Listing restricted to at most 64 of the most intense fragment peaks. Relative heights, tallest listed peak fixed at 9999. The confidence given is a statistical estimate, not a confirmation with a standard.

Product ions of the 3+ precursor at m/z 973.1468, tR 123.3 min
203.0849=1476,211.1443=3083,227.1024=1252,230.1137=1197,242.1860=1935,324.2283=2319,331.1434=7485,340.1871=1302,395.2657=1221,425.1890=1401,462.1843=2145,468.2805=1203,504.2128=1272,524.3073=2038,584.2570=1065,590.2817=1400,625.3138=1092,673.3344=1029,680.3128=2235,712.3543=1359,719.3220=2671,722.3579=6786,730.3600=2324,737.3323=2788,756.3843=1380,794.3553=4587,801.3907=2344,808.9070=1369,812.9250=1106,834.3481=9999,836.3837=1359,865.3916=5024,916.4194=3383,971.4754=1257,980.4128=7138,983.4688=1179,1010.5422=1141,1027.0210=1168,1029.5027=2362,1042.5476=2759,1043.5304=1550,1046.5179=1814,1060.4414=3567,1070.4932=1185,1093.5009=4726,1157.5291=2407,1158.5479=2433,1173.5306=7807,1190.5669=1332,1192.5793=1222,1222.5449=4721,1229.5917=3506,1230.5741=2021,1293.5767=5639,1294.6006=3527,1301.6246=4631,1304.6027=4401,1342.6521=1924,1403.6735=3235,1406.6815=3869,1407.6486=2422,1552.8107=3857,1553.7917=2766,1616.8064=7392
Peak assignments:
* 425.19 = y3
* 680.31 = y6
* 737.33 = y7
* 794.36 = y8
* 865.39 = y9
* 980.41 = y10
* 1093.50 = y11
* 1222.54 = y12
* 1293.58 = y13
* 1616.81 = y16
* 808.91 = y16^2+
* 1042.55 = y20^2+
* 203.08 = b2
* 331.14 = b3
* 462.18 = b4
* 590.28 = b5
* 719.32 = b6
* 834.35 = b7
* 1060.44 = b9
* 1173.53 = b10
* 1301.62 = b11
* 756.38 = b13^2+
* 812.93 = b14^2+
* 1027.02 = b18^2+
* 673.33 = y7-CH4SO
* 730.36 = y8-CH4SO
* 801.39 = y9-CH4SO
* 916.42 = y10-CH4SO
* 1029.50 = y11-CH4SO
* 1158.55 = y12-CH4SO
* 1229.59 = y13-CH4SO
* 1552.81 = y16-CH4SO
* 1010.54 = y20-CH4SO^2+
* 211.14 = internal PI
* 227.10 = internal PE
* 242.19 = internal LK
* 324.23 = internal PIL
* 340.19 = internal PEL
* 395.27 = internal PILA
* 468.28 = internal PELK
* 504.21 = internal MKED
* 524.31 = internal PILAE
Top candidate: MAQMKEDPELKPILAEIDAGGPSAMM[Oxidation]K
Match confidence: 0.50
Lower-ranked matches: MAQMKEDPELKPILAEIDAGGPSAM[Oxidation]MK (0.50)
The fragments leave the site open.
Precursor neutral mass: 2916.419 Da

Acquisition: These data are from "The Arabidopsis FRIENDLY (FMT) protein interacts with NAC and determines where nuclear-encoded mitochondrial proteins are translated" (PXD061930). Species sampled: Arabidopsis thaliana. Seedlings grown 8 days in liquid medium, labelled 6 h with 100 µM biotin (optionally 1 h cycloheximide pre-treatment); streptavidin purification of biotinylated proteins, on-bead trypsin digestion; EASY-nLC 1000 with Q Exactive Plus. Conditions of this sample: material: seedlings; time: 8 days growth, 6 h biotin labelling; medium: liquid medium; extract: streptavidin-purified biotinylated proteins, on-bead trypsin digest. Enzyme used for proteolysis: trypsin. Which instrument? Q Exactive Plus.